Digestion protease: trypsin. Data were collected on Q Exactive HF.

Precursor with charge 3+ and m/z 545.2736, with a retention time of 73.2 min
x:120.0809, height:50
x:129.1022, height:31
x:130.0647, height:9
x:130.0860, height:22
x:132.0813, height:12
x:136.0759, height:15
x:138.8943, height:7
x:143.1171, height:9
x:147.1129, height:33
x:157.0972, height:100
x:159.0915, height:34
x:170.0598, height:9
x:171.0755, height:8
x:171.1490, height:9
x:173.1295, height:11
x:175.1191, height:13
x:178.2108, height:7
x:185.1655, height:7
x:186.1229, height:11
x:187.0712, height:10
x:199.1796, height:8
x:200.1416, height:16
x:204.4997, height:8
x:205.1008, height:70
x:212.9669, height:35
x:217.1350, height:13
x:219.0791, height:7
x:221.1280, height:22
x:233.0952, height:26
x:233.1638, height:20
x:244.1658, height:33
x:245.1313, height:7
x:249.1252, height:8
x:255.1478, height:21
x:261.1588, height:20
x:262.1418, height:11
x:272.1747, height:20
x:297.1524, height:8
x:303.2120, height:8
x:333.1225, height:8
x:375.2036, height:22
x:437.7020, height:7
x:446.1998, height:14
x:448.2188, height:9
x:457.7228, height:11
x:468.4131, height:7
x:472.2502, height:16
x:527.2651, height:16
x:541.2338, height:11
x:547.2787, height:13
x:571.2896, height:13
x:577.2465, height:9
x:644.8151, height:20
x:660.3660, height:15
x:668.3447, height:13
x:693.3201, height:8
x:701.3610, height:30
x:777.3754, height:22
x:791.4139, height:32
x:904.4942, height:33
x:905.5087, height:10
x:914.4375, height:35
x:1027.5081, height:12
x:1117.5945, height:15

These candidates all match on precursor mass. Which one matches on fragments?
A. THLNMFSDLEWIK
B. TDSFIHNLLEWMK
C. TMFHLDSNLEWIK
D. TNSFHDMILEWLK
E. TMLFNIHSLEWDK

E = TMLFNIHSLEWDK. Match counts for b and y ions: 1 for A, 1 for B, 4 for C, 1 for D and 11 for E.

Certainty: 99%
Assignments:
y1 147.1129
y2 262.1418
y3 448.2188
y6 777.3754
y7 914.4375
y7(2+) 457.7228
y8 1027.5081
y9(2+) 571.2896
y10(2+) 644.8151
y11(2+) 701.3610
b2 233.0952
y1-18 129.1022
y1-17 130.0860
a2 205.1008
int. LFN 375.2036
imm. F 120.0809
imm. W 159.0915